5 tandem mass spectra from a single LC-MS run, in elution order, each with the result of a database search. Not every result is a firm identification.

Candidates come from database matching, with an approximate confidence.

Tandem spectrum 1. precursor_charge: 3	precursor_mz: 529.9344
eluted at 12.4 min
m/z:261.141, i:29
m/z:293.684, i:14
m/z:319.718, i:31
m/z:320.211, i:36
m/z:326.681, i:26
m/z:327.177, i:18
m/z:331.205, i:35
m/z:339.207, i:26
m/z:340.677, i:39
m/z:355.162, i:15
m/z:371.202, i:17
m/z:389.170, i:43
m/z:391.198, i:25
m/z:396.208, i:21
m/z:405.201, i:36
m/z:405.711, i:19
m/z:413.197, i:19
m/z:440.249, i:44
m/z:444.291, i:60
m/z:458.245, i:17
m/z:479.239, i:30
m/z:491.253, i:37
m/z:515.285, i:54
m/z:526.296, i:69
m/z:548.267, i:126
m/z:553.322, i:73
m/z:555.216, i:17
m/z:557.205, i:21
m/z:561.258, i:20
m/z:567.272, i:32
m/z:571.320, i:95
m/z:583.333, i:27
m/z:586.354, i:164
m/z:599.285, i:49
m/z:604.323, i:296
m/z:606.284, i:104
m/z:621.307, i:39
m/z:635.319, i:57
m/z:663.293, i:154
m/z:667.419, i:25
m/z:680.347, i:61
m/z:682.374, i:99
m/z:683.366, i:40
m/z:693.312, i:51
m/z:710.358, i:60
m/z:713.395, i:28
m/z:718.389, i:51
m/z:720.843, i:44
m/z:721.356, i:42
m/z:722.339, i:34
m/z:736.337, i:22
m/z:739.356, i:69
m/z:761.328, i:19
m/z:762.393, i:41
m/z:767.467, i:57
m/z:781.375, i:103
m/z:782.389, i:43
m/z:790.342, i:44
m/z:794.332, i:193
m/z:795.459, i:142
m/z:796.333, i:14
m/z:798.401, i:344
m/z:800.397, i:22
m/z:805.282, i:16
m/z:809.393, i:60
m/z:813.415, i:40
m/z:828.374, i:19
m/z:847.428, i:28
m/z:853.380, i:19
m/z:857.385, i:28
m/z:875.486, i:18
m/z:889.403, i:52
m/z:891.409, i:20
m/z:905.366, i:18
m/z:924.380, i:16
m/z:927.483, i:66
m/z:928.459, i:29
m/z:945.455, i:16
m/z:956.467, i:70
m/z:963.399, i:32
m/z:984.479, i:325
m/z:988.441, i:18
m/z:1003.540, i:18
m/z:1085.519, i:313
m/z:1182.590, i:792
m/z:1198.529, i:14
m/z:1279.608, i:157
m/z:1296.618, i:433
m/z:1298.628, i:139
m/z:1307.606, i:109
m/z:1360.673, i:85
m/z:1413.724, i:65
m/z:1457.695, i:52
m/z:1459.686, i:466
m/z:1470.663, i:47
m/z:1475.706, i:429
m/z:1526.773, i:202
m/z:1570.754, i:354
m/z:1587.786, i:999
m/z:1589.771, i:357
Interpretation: KYNPTWH[Carbamidomethyl]C[Carbamidomethyl]IVGR (medium)
Precursor neutral mass: 1586.781 Da
Matched peaks: 331.205 y3+ | 391.198 y6-NH3++ | 444.291 y4+ | 567.272 H[Carbamidomethyl]C[Carbamidomethyl]IV internal | 604.323 y5+ | 781.375 y6-NH3+ | 798.401 y6+ | 956.467 a7+ | 984.479 b7+ | 1085.519 y8+ | 1182.590 y9+ | 1279.608 y10-NH3+ | 1296.618 y10+ | 1459.686 y11+ | 1587.786 p+

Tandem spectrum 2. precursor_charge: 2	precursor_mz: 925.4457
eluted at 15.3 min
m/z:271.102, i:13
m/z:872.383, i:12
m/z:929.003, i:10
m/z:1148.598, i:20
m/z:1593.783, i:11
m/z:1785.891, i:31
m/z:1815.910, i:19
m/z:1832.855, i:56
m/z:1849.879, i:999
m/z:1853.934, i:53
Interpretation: [Formyl]-NQVAM[Oxidation]NPTNTVFDAKR (very low)
Precursor neutral mass: 1848.877 Da
Matched peaks: 271.102 b2+ | 1148.598 y10+ | 1849.879 p+

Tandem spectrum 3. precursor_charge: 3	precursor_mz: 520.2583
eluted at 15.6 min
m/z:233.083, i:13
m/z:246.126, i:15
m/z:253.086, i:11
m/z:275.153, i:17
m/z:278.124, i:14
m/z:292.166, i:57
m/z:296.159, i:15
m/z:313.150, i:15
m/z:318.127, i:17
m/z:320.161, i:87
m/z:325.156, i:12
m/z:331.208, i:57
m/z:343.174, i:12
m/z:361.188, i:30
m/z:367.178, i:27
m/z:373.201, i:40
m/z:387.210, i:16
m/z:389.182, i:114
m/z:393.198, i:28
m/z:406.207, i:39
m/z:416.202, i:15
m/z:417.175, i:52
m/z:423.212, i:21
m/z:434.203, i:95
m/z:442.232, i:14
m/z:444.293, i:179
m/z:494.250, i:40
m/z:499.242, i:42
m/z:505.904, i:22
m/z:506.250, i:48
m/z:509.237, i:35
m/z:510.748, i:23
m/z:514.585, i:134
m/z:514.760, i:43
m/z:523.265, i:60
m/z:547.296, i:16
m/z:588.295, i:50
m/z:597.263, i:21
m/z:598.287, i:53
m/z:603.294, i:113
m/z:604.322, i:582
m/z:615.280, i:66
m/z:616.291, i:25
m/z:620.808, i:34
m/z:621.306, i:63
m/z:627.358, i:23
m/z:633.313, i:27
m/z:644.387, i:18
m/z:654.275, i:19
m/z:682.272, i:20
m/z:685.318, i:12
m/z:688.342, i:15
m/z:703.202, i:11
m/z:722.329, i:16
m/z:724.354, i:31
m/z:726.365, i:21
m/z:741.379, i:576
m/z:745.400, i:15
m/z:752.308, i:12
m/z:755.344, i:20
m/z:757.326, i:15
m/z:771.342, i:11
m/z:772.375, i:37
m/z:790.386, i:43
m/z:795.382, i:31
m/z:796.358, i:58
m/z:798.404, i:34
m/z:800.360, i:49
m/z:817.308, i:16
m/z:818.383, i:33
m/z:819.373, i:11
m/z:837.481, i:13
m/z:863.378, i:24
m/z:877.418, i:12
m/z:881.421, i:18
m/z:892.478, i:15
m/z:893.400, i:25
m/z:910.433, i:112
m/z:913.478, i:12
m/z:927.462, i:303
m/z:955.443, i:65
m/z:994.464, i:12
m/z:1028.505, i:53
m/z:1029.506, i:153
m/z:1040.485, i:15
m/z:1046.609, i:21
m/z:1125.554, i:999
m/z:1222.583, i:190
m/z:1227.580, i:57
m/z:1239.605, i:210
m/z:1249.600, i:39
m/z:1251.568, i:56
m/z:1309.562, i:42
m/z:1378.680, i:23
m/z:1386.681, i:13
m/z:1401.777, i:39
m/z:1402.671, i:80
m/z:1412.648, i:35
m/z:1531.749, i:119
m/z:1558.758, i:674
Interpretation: [Formyl]-KYNPTWHC[Carbamidomethyl]IVGR (fairly high)
Modifications: formylation on the N-terminus and carbamidomethylation on C8 | Precursor mass error: +1.3 ppm | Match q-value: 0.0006 | Precursor neutral mass: 1557.753 Da | Order not shown by the fragments: V10-R12
Matched peaks: 292.166 a2+ | 313.150 NPT internal | 320.161 b2+ | 331.208 y3+ | 406.207 a3+ | 417.175 b3-NH3+ | 434.203 b3+ | 444.293 y4+ | 506.250 y8-NH3++ | 514.585 p-NH3+++ | 514.760 y8++ | 597.263 WHC[Carbamidomethyl]I internal | 604.322 y5+ | 615.280 b5-NH3+ | 682.272 PTWHC[Carbamidomethyl] internal | 724.354 y6-NH3+ | 741.379 y6+ | 790.386 a6+ | 818.383 b6+ | 910.433 y7-NH3+ | 927.462 y7+ | 955.443 b7+ | 1028.505 y8+ | 1125.554 y9+ | 1222.583 y10-NH3+ | 1239.605 y10+ | 1402.671 y11+ | 1558.758 p+

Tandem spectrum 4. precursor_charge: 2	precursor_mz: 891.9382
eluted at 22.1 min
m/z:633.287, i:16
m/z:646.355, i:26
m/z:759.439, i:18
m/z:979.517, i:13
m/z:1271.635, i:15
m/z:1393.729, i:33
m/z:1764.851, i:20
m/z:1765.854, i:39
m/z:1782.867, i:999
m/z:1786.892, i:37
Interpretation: [Formyl]-VFDKDGNGYISAAELR (very low)
Precursor neutral mass: 1781.862 Da
Matched peaks: 633.287 b5+ | 646.355 y6+ | 759.439 y7+ | 979.517 y9+ | 1393.729 y13+ | 1782.867 p+

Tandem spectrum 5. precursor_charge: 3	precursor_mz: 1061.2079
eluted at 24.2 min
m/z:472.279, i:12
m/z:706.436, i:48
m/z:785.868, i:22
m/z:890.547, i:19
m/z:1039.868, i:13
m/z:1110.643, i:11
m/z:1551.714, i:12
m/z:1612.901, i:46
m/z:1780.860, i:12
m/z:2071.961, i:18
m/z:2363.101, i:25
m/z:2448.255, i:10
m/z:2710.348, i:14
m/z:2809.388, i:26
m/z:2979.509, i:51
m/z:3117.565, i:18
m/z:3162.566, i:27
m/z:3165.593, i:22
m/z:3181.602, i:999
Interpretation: TTGIVM[Oxidation]DSGD[Dehydrated]GVTHTVPIYEGYALPHAILR (very low); else TTGIVM[Oxidation]DSGDGVT[Dehydrated]HTVPIYEGYALPHAILR (very low); else TTGIVM[Oxidation]DSGDGVTHT[Dehydrated]VPIYEGYALPHAILR (very low); else TTGIVM[Oxidation]DS[Dehydrated]GDGVTHTVPIYEGYALPHAILR (very low)
Precursor neutral mass: 3180.602 Da
Matched peaks (first sequence): 472.279 b5+ | 706.436 y6+ | 890.547 y8+ | 1039.868 p-CH4SO+++ | 1110.643 y10+ | 1551.714 b16-H2O+ | 1612.901 y14+ | 2071.961 b20+ | 2363.101 b23+ | 2448.255 y23+ | 2710.348 y25+ | 2809.388 y26+ | 2979.509 y28+ | 3181.602 p+

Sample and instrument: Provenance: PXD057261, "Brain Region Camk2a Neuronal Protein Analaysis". The analysed material came from Mus musculus. Brain tissue sonicated in urea/SDS lysis buffer, lipid and nucleic acid removal, pre-clearing, enrichment of azide-labelled proteins on DBCO agarose beads, digestion, desalting; nanoElute C18 25 cm, 32 min gradient, timsTOF Pro DDA-PASEF. Proteolysis was carried out with trypsin. Source instrument: timsTOF Pro.